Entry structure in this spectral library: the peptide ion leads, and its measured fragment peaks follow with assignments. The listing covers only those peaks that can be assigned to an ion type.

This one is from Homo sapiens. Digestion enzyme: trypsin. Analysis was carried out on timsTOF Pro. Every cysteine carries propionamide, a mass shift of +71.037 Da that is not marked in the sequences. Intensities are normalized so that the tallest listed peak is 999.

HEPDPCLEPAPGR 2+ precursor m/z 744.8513
-----
239.114=101 a2
267.109=321 b2
479.192=287 b4
497.286=288 y5
505.756=148 y9++
611.795=100 y11++
626.324=122 y6
676.322=80 y12++
676.821=89 y12++ iso1
739.412=107 y7
992.415=82 b8
1010.511=527 y9
1222.587=999 y11
-----
Posterior probability: 0.99

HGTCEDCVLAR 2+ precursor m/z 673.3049
-----
278.124=121 b3-H2O
296.138=101 b3
359.238=146 y3
430.199=107 y7-NH3++
599.226=163 b5
632.354=593 y5
664.301=999 prec-H2O++
714.256=176 b6
747.380=111 y6
987.370=124 b8
1050.471=424 y8
1133.500=305 y9-H2O
1151.522=335 y9
1191.510=97 y10-NH3
1208.536=959 y10
-----
Posterior probability: 0.99

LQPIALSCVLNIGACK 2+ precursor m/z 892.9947
-----
395.268=69 int. PIAL
449.223=267 y4
482.298=58 int. PIALS
523.325=104 b5
575.299=53 y10++
659.321=78 y6-NH3
676.344=145 y6
723.441=119 b7
763.416=50 y14-H2O++
763.912=64 y14-NH3++
772.420=999 y14++
789.429=114 y7
888.502=123 y8
1062.540=227 y9
1149.572=205 y10
1262.643=89 y11
1333.699=228 y12
1543.840=113 y14
-----
Posterior probability: 0.99

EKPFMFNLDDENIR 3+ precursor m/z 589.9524
-----
288.206=104 y2
402.246=55 y3
437.710=49 y7++
484.255=58 b4-H2O
495.248=56 b8-H2O++
531.292=165 y4
615.298=166 b5-H2O
628.310=117 y5-H2O
633.307=107 b5
646.315=479 y5
743.330=91 y6-H2O
744.321=116 y6-NH3
761.340=999 y6
763.361=77 b6-NH3
780.369=58 b6
874.423=388 y7
876.401=53 b7-H2O
877.397=147 b7-NH3
884.420=50 prec++
894.410=154 b7
988.458=54 y8
1122.510=44 b9
-----
Posterior probability: 0.99

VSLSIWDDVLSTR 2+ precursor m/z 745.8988
-----
282.182=91 b3-H2O
300.190=57 b3
363.197=57 y3
369.216=121 b4-H2O
387.223=143 b4
472.315=86 a5
482.291=62 b5-H2O
500.307=61 b5
575.354=67 y5
690.378=137 y6
805.405=168 y7
991.485=999 y8
1191.597=123 y10
-----
Posterior probability: 0.99